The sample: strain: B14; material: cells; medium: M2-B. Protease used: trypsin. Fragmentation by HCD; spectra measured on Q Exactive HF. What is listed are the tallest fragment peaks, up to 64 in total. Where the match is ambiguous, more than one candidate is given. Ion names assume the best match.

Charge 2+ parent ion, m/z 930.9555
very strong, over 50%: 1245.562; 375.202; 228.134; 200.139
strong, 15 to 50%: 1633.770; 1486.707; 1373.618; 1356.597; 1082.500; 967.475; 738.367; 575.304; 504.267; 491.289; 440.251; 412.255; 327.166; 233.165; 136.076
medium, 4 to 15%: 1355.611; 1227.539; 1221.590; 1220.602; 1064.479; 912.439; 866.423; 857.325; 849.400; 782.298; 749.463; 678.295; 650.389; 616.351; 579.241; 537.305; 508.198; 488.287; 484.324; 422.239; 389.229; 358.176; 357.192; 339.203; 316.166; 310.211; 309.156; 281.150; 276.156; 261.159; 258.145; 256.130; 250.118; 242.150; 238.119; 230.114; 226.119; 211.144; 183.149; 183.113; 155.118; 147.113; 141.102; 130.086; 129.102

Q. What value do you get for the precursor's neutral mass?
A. 1859.896 Da, i.e. (m/z − 1.00728) × 2.

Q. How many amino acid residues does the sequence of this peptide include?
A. 15 amino acid residues.

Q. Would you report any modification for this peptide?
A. Nope.

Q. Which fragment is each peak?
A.
129.10 y1-H2O
130.09 y1-NH3
136.08 imm(Y)
147.11 y1
200.14 a2
228.13 b2
230.11 internal TQ
233.17 internal IF-CO
242.15 internal LQ
258.15 y2-H2O
261.16 internal IF
276.16 y2
357.19 b3-H2O
358.18 b3-NH3
375.20 b3
488.29 b4
504.27 y4
575.30 y5
616.35 b5
738.37 y6
849.40 y7-NH3
866.42 y7
967.48 y8
1082.50 y9
1245.56 y10
1355.61 y11-H2O
1356.60 y11-NH3
1373.62 y11
1486.71 y12
1633.77 y13

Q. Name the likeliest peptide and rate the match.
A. {"NIFLQYDTQYADIEK": "99%"}